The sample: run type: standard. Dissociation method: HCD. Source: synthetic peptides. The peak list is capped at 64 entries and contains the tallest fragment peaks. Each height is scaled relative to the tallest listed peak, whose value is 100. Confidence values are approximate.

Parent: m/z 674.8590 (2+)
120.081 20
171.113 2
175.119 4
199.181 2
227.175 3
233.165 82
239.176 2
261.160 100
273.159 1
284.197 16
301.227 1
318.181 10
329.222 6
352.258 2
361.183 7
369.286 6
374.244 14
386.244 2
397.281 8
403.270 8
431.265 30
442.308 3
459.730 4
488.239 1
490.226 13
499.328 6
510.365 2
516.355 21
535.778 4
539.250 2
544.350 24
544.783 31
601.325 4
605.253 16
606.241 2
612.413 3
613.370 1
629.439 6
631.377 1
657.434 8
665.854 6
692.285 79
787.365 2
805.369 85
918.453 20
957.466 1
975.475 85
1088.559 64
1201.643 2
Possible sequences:
  FLLGLLSDEGER	99%
Modifications: none
Precursor error: +0.0 ppm
Backbone bonds with an ion: 10 of 11
Annotated peaks: 120.081 -> Imm-F | 171.113 -> int(LG) | 175.119 -> y1 | 199.181 -> int(LL-28) | 227.175 -> int(LL) | 233.165 -> a2 | 261.160 -> b2 | 284.197 -> int(LLG) | 361.183 -> y3 | 374.244 -> b3 | 397.281 -> int(LLGL) | 403.270 -> a4 | 431.265 -> b4 | 459.730 -> y8^2 | 488.239 -> y9^2 | 490.226 -> y4 | 516.355 -> a5 | 535.778 -> y10-18^2 | 544.350 -> b5 | 544.783 -> y10^2 | 601.325 -> y11^2 | 605.253 -> y5 | 629.439 -> a6 | 657.434 -> b6 | 665.854 -> parent-18^2 | 692.285 -> y6 | 787.365 -> y7-18 | 805.369 -> y7 | 918.453 -> y8 | 957.466 -> y9-18 | 975.475 -> y9 | 1088.559 -> y10 | 1201.643 -> y11